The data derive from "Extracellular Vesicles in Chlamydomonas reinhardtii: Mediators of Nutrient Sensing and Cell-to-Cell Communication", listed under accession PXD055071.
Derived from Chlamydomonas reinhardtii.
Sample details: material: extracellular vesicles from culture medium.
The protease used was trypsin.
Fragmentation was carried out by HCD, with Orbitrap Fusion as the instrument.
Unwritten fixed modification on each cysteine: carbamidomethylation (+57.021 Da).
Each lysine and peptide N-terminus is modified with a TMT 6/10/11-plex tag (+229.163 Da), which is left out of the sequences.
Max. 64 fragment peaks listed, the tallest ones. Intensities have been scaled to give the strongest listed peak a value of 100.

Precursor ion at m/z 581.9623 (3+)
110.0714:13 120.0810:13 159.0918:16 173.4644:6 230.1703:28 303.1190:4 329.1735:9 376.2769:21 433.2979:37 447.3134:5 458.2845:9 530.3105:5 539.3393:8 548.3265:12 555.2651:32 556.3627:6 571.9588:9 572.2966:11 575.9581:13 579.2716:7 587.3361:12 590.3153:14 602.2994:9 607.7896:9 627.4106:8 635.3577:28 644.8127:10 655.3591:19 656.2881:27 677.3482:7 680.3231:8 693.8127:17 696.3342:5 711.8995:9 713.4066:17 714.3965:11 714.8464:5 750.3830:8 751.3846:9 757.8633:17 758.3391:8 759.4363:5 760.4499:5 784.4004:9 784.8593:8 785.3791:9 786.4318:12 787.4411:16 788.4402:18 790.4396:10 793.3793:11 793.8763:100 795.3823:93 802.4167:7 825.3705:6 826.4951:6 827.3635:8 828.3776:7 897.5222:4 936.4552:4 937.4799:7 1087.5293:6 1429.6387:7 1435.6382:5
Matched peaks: 376.2769 y1 +K | 433.2979 y2 +G | 548.3265 y3 +D | 635.3577 y4 +S | 590.3153 b3 +SWS | 786.4318 b5 +PV | 530.3105 y3-18 | 575.9581 parent-18^3 | 159.0918 W immonium | 230.1703 cleaved tag
Top candidate: SWSPVWDSDGK and a sodium ion in place of a proton (+21.982 Da), position not fixed by the fragments
Estimated confidence: highly likely
Also possible: none found